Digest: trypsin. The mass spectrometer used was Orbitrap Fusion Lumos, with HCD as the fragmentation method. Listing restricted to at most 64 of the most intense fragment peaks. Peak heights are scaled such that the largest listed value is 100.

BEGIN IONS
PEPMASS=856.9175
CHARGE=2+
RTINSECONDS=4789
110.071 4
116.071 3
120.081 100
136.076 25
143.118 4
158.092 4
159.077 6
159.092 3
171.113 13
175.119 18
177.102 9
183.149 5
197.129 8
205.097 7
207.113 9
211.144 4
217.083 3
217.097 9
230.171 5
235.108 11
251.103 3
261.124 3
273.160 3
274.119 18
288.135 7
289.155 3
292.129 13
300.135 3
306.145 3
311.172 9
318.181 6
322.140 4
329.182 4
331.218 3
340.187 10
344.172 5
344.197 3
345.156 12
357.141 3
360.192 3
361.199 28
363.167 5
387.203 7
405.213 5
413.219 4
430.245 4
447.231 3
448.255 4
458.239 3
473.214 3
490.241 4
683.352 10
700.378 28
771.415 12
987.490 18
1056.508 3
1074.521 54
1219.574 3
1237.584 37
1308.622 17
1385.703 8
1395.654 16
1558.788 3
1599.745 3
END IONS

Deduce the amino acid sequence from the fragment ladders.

Since the precursor at m/z 856.9175 has charge 2+, its neutral mass is 1711.820 Da.

Here is the y series, read from the C-terminus and starting from water plus a proton (19.018):
y1 175.119: +156.101 = R
y2 361.199: +186.080 = W
y3 490.241: +129.042 = E
y5 700.378: +210.137 = a gap (could be L/I + P, in either order)
y6 771.415: +71.037 = A
y8 987.490: +216.075 = a gap (could be D + T, or E + S, in either order)
y9 1074.521: +87.031 = S
y10 1237.584: +163.063 = Y
y11 1308.622: +71.038 = A
y12 1395.654: +87.032 = S
y14 1599.745: +204.091 = a gap (could be F + G, in either order)
Between the last y ion and the whole peptide (MH+): 113.08 = L/I

b ladder from the N-terminus, baseline proton = 1.007:
b2 171.113: +170.106 = a gap (could be A + V, or G + L/I, in either order)
b3 318.181: +147.068 = F
b4 405.213: +87.032 = S

The complement of y 1599.745 lies 57.02 from b 171.113: G

Result: LGFSAYS[216.075 Da]A[210.137 Da]EWR, incomplete where a mass is shown. Any L could be I.

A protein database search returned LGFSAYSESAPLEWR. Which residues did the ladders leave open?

216.075 Da is ES, whose residues add up to 216.075.
210.137 Da is PL, whose residues add up to 210.137.
Whole peptide: calculated 1711.821 Da, measured 1711.820.

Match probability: 0.99
Fragment assignments:
120.08: immonium F
136.08: immonium Y
143.12: a2
158.09: y1-NH3
159.08: SA internal
159.09: immonium W
171.11: b2
175.12: y1
177.10: GF-CO internal
183.15: PL-CO internal
205.10: GF internal
207.11: FS-CO internal
211.14: PL internal
217.08: SE internal
217.10: FS-H2O internal
235.11: FS internal
251.10: YS internal
274.12: GFS-H2O internal
288.14: FSA-H2O internal
292.13: GFS internal
306.15: FSA internal
318.18: b3
322.14: SAY internal
340.19: PLE internal
344.17: y2-NH3
361.20: y2
363.17: GFSA internal
387.20: b4-H2O
405.21: b4
458.24: b5-H2O
473.21: y3-NH3
490.24: y3
683.35: y5-NH3
700.38: y5
771.42: y6
987.49: y8
1056.51: y9-H2O
1074.52: y9
1219.57: y10-H2O
1237.58: y10
1308.62: y11
1395.65: y12
1599.75: y14